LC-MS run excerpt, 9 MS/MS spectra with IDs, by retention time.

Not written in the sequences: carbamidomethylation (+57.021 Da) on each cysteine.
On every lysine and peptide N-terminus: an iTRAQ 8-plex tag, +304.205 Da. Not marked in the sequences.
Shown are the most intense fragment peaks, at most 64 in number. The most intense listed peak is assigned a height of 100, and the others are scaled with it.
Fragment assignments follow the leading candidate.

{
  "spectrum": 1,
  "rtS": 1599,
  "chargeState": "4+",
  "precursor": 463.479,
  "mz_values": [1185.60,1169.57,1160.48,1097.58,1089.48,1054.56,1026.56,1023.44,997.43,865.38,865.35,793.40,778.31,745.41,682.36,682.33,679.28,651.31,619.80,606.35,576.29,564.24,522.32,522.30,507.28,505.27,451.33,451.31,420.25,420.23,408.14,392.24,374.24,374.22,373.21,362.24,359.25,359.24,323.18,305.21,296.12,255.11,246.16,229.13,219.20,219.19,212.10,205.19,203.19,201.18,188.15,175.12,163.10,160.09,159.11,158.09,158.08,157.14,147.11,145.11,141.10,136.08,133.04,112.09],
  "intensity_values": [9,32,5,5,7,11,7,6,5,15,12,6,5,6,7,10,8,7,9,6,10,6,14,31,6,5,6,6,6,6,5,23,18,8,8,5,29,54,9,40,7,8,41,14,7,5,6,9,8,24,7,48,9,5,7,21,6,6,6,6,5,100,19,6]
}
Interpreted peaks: [(175.12, "y1 +R"), (246.16, "y2 +A"), (359.24, "y3 +L"), (522.30, "y4 +Y"), (682.33, "y5 +C"), (1089.48, "y8 +YED"), (392.24, "b1 +S"), (606.35, "b3 +VD"), (1054.56, "b6 +RYE"), (1169.57, "b7 +D"), (158.09, "y1-NH3"), (229.13, "y2-NH3"), (505.27, "y4-NH3"), (745.41, "b4-NH3"), (373.21, "b4-NH3 2+"), (576.29, "b7-H2O 2+"), (1026.56, "a6"), (408.14, "internal-YED"), (564.24, "internal-DRYE"), (112.09, "imm. R-NH3"), (133.04, "imm. C(cam)"), (136.08, "imm. Y"), (305.21, "intact tag")]
Putative IDs:
- SVDRYEDCYLAR, probability 99%
Modifications: only the fixed ones | Explained intensity: 60% | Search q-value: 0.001 | Observed mass: 1849.887 Da

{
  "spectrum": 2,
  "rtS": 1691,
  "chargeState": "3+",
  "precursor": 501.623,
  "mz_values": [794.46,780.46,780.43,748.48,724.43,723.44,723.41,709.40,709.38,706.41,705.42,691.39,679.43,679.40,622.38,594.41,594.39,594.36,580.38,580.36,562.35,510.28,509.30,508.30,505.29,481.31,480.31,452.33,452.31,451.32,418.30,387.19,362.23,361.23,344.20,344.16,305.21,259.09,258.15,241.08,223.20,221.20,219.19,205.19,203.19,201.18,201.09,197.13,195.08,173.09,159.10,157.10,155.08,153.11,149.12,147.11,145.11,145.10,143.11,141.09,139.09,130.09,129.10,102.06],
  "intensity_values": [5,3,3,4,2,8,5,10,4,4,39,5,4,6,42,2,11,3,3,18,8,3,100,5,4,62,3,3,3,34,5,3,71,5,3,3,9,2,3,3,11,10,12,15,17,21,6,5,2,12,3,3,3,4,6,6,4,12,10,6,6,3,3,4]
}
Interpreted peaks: [(451.32, "y1 +K"), (580.36, "y2 +E"), (709.40, "y3 +E"), (780.43, "y4 +A"), (362.23, "b1 +G"), (509.30, "b2 +F"), (622.38, "b3 +L"), (794.46, "b5 +TA"), (562.35, "y2-H2O"), (691.39, "y3-H2O"), (705.42, "b4-H2O"), (481.31, "a2"), (594.39, "a3"), (155.08, "internal-TA-H2O"), (173.09, "internal-TA"), (102.06, "imm. E"), (305.21, "intact tag")]
Putative IDs:
- GFLTAEEK, probability 99%
Modifications: only the fixed ones | Explained intensity: 63% | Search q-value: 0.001 | Observed mass: 1501.847 Da

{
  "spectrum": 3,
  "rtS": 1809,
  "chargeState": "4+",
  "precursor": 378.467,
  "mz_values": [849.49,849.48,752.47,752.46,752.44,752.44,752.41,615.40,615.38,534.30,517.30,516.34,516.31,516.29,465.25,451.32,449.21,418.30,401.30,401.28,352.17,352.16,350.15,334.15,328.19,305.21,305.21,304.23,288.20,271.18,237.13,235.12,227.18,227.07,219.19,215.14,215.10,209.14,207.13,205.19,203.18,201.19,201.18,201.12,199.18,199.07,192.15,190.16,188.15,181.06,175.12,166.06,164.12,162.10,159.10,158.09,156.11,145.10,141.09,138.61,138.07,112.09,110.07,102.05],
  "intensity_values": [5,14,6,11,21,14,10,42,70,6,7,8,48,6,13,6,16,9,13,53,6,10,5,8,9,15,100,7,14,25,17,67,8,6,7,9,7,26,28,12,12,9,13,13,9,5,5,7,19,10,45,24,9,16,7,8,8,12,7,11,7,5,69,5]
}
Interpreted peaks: [(175.12, "y1 +R"), (288.20, "y2 +I"), (401.28, "y3 +I"), (516.31, "y4 +D"), (615.38, "y5 +V"), (752.44, "y6 +H"), (849.49, "y7 +P"), (418.30, "b1 +L"), (271.18, "y2-NH3"), (328.19, "internal-VDI"), (352.16, "internal-HVD"), (465.25, "internal-HVDI"), (102.05, "imm. E"), (110.07, "imm. H"), (112.09, "imm. R-NH3"), (305.21, "intact tag")]
Putative IDs:
- LEDPHVDIIR, probability 99%
Modifications: only the fixed ones | Explained intensity: 38% | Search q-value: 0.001 | Observed mass: 1509.839 Da

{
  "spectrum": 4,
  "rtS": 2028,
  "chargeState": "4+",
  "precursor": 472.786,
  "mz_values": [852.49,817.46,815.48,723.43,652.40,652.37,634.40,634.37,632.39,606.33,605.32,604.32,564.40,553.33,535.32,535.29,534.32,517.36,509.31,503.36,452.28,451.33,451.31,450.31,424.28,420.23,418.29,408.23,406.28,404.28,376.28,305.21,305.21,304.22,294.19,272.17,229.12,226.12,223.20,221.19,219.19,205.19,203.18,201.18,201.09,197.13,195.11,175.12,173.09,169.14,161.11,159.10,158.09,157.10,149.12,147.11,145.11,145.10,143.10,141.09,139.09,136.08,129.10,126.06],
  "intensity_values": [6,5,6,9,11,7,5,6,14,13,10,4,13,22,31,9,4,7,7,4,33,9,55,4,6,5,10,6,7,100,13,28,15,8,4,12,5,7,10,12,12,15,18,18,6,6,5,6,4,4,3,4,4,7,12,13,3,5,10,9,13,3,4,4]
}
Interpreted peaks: [(451.31, "y1 +K"), (564.40, "y2 +L"), (404.28, "b1 +V"), (517.36, "b2 +L"), (632.39, "b3 +D"), (376.28, "a1"), (305.21, "intact tag")]
Putative IDs:
- VLDTPSPPVNLK, probability 90%
Modifications: only the fixed ones | Explained intensity: 32% | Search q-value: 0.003 | Observed mass: 1887.115 Da

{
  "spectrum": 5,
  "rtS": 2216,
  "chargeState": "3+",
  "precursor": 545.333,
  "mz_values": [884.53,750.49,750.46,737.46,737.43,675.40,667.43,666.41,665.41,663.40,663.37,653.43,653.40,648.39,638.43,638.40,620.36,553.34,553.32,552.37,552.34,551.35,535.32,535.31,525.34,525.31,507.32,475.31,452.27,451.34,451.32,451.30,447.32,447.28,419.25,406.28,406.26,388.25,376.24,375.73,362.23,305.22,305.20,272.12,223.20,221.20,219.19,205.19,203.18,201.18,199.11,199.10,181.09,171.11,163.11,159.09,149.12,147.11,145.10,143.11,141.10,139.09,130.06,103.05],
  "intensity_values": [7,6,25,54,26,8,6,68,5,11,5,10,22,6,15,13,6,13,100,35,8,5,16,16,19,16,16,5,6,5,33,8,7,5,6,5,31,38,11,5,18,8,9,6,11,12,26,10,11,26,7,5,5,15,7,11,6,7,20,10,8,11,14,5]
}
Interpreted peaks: [(451.32, "y1 +K"), (552.37, "y2 +T"), (653.40, "y3 +T"), (750.46, "y4 +P"), (375.73, "y4 2+"), (406.26, "b1 +T"), (553.32, "b2 +F"), (666.41, "b3 +L"), (737.46, "b4 +A"), (884.53, "b5 +F"), (535.32, "b2-H2O"), (648.39, "b3-H2O"), (525.34, "a2"), (638.43, "a3")]
Putative IDs:
- TFLAFPTTK, probability 99%
Modifications: only the fixed ones | Explained intensity: 45% | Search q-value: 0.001 | Observed mass: 1632.977 Da

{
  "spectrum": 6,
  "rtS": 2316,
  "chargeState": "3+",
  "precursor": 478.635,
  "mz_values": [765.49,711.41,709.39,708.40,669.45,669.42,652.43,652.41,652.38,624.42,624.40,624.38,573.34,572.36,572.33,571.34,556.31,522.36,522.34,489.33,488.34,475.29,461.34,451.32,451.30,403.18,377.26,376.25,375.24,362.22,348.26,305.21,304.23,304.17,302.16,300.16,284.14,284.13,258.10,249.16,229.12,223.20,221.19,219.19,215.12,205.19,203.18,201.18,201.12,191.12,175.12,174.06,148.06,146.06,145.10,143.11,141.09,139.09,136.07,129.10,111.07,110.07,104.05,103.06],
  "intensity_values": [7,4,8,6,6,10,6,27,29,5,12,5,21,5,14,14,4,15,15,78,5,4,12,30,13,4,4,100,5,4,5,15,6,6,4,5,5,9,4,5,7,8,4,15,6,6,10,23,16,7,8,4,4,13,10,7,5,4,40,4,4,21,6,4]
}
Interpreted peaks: [(451.32, "y1 +K"), (522.36, "y2 +A"), (669.42, "y3 +F"), (376.25, "b1 +A"), (489.33, "b2 +I"), (652.41, "b3 +Y"), (765.49, "b4 +I"), (348.26, "a1"), (461.34, "a2"), (624.40, "a3"), (136.07, "imm. Y"), (305.21, "intact tag")]
Putative IDs:
- AIYIFAK, probability 95%
Modifications: only the fixed ones | Explained intensity: 45% | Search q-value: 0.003 | Observed mass: 1432.883 Da

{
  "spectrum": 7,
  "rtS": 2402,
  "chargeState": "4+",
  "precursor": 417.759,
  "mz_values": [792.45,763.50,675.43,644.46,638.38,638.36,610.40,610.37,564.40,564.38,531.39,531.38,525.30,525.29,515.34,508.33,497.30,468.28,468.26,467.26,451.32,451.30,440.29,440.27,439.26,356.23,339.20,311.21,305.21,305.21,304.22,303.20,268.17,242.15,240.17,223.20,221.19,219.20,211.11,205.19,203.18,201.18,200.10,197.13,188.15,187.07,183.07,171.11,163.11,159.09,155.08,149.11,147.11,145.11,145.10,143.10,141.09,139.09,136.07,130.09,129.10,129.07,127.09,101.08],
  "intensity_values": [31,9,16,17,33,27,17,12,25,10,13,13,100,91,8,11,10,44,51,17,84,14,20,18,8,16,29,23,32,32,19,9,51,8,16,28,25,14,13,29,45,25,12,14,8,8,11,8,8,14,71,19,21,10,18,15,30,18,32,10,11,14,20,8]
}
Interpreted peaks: [(451.32, "y1 +K"), (564.40, "y2 +L"), (763.50, "y4 +AQ"), (468.28, "b1 +Y"), (525.30, "b2 +G"), (638.38, "b3 +L"), (792.45, "b5 +PG"), (675.43, "y3-NH3"), (497.30, "a2"), (610.40, "a3"), (268.17, "internal-GLP"), (136.07, "imm. Y")]
Putative IDs:
- YGLPGLAQLK, probability 99%
Modifications: only the fixed ones | Explained intensity: 30% | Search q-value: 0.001 | Observed mass: 1667.007 Da

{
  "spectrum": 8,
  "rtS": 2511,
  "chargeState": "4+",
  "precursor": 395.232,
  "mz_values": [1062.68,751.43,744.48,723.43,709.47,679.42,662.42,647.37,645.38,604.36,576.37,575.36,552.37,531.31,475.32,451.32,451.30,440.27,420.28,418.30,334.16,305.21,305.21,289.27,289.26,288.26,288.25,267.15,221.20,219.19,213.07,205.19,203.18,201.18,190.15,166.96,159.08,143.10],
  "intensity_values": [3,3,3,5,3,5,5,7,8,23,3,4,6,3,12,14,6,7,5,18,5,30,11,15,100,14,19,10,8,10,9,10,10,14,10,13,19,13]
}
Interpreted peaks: [(451.32, "y1 +K"), (552.37, "y2 +T"), (418.30, "b1 +L"), (475.32, "b2 +G"), (604.36, "b3 +E"), (751.43, "b4 +F"), (662.42, "y3-H2O"), (576.37, "a3")]
Putative IDs:
- LGEFFQTK, probability 99%
Modifications: only the fixed ones | Explained intensity: 18% | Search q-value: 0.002 | Observed mass: 1576.899 Da

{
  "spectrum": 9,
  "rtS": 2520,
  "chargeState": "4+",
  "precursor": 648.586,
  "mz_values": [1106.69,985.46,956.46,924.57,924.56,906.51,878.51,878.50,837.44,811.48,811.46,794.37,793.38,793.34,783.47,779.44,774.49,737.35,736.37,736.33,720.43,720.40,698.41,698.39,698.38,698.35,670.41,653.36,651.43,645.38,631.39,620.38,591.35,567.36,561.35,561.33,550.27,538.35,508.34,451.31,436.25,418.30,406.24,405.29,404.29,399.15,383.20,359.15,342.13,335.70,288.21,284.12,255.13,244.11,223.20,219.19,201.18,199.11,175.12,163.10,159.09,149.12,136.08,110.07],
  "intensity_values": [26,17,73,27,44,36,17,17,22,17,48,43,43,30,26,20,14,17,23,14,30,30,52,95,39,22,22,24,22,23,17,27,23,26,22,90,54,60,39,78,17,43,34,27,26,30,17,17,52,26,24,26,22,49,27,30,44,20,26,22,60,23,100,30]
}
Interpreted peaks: [(175.12, "y1 +R"), (550.27, "y4 +NFN"), (793.38, "y6 +GW"), (561.33, "b3 +QGA"), (698.39, "b4 +H"), (811.48, "b5 +I"), (406.24, "b5 2+"), (924.56, "b6 +I"), (110.07, "imm. H"), (136.08, "imm. Y"), (159.09, "imm. W")]
Putative IDs:
- QGAHIIVTPEDGIYGWNFNR, probability 90%
Modifications: only the fixed ones | Explained intensity: 28% | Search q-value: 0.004 | Observed mass: 2590.315 Da

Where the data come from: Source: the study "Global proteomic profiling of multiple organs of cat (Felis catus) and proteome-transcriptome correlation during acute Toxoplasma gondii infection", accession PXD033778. The sample comes from Felis catus. The sample: time: 7 days post-infection. Peptides were produced with trypsin as the protease. The instrument used was TripleTOF 5600.